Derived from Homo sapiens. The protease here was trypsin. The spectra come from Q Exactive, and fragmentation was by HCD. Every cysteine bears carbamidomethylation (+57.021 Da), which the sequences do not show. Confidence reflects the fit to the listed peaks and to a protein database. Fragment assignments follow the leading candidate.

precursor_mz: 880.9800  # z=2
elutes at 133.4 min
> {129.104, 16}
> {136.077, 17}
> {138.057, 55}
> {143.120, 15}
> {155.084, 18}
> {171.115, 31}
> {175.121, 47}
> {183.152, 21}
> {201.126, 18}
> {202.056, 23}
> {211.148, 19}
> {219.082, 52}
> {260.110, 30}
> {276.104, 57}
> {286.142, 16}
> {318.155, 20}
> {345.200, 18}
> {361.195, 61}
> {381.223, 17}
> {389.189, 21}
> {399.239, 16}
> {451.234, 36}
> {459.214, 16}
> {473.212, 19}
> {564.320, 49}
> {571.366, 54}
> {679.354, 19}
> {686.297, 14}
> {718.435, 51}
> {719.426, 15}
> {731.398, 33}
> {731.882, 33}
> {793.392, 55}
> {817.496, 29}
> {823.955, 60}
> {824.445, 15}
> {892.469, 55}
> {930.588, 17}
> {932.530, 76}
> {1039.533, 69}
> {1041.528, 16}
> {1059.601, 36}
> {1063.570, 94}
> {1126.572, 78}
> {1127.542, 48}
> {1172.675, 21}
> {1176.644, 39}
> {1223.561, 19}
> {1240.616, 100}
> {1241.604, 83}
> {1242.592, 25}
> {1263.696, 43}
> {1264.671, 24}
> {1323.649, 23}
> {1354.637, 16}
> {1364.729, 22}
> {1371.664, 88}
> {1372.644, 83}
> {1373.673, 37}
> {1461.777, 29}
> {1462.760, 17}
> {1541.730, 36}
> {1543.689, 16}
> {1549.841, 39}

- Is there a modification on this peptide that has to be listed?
  Negative.

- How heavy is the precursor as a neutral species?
  Take the m/z, subtract 1.00728, multiply what remains by 2, and you get 1759.945 Da.

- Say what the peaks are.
  a2 at 143.120, b2 at 171.115, y1 at 175.121, internal PTS at 286.142, y5 at 571.366, y6 at 718.435, y13^2 at 731.398, y7 at 817.496, y15^2 at 824.445, y8 at 932.530, y9 at 1063.570, y10 at 1176.644, y11 at 1263.696, y12 at 1364.729, y13 at 1461.777

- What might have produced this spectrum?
  IGEPTSLMDVFPTVVR
Probability correct: 99%

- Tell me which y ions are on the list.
  y1, y5, y6, y7, y8, y9, y10, y11, y12, y13 and y15.

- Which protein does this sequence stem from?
  Arylsulfatase L (ARSL, P51690), residues 405 to 420.